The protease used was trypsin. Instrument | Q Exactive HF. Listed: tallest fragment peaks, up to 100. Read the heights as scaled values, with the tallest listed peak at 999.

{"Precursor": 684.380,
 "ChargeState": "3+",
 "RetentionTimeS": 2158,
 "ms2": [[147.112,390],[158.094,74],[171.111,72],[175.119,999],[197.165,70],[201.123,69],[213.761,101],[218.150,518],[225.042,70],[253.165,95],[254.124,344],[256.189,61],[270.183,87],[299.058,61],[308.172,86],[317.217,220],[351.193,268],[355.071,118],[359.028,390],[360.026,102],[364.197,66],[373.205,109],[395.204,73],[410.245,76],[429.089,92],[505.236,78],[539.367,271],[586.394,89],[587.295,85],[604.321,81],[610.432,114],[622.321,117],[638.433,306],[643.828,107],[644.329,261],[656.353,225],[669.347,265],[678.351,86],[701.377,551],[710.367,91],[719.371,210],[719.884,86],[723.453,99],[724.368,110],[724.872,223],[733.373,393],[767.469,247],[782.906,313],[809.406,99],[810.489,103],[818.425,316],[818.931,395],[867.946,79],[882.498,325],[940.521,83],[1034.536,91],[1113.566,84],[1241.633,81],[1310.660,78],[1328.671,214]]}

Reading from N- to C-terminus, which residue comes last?
The residue is lysine (K).

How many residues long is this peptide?
The peptide has 20 residues.

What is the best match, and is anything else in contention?
LRGLVVEDGSSQSHVAVVAK (prob. 0.99)

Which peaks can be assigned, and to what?
147.112 -> y1 +K, 218.150 -> y2 +A, 317.217 -> y3 +V, 586.394 -> y6 +VAV, 723.453 -> y7 +H, 810.489 -> y8 +S, 539.367 -> b5, 270.183 -> b5^2, 638.433 -> b6 +V, 767.469 -> b7 +E, 882.498 -> b8 +D, 1241.633 -> b12, 1328.671 -> b13 +S, 733.373 -> b14^2 +H, 782.906 -> b15^2 +V, 818.425 -> b16^2 +A, 867.946 -> b17^2 +V, 201.123 -> y2-17, 253.165 -> b2-17, 1310.660 -> b13-18, 724.368 -> b14-18^2, 724.872 -> b14-17^2, 809.406 -> b16-18^2, 171.111 -> int. GL, 308.172 -> int. HVA, 395.204 -> int. SHVA, 818.931 -> b16^2 isotope

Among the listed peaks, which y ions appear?
y1, y2, y3, y6, y7 and y8.

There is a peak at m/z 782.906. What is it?
The peak at m/z 782.906 is the ion b15^2, which here means the first 15 residues (LRGLVVEDGSSQSHV), charge 2+.